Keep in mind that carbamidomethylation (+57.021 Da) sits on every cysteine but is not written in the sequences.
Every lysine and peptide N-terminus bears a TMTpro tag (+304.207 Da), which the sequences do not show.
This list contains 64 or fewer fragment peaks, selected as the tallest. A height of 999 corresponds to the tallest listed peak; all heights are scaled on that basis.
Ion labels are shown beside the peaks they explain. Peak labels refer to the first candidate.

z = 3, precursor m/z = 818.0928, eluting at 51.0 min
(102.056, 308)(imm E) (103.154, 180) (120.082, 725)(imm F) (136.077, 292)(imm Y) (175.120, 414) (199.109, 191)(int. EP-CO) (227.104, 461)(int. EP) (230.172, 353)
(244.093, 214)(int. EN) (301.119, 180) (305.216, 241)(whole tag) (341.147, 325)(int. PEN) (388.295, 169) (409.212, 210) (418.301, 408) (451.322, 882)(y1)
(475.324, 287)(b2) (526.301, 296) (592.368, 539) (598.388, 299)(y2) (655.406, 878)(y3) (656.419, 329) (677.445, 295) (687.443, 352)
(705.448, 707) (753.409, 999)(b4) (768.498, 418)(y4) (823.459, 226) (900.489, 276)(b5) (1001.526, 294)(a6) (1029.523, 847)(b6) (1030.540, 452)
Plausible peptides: {"GLYDFEPENEGELGFK": 0.99}
Monoisotopic mass: 2451.2455 Da; Error: +4.5 ppm; Intensity explained: 61%; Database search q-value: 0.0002; Source protein: Endophilin-A3 (Sh3gl3, Q62421); Location: 292-307

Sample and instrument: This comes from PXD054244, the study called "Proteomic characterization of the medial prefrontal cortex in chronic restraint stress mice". The sample was prepared from Mus musculus. Digested with trypsin. Mass spectrometer used: Orbitrap Fusion Lumos.